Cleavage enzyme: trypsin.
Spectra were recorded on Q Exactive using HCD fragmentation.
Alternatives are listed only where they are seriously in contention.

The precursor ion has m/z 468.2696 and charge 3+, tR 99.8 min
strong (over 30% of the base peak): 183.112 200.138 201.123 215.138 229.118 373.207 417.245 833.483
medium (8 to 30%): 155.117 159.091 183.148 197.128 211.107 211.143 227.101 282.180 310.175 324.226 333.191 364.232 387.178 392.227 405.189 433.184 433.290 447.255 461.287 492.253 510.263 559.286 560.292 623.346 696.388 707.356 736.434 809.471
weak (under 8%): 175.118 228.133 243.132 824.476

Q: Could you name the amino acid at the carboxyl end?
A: K, that is, lysine.

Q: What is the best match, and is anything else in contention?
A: EVVELPLLHPEK
Posterior probability: 99%

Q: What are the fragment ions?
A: [(201.123, "a2"), (229.118, "b2"), (833.483, "y7"), (373.207, "y3"), (215.138, "int EL-CO"), (417.245, "y7(2+)"), (461.287, "int PLLH"), (183.148, "int LP-CO"), (623.346, "y5"), (211.143, "int LP"), (736.434, "y6"), (510.263, "y4"), (227.101, "int PE"), (364.232, "int LLH"), (310.175, "b3-H2O"), (492.253, "y4-H2O"), (324.226, "int LPL"), (211.107, "b2-H2O"), (243.132, "int EL")]

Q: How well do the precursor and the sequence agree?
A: The calculated m/z is 468.2695, so the error is +0.1 ppm.

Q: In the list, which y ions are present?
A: y3, y4, y5, y6 and y7.

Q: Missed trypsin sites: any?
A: Missed sites: 0.

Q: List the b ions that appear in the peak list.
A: b2.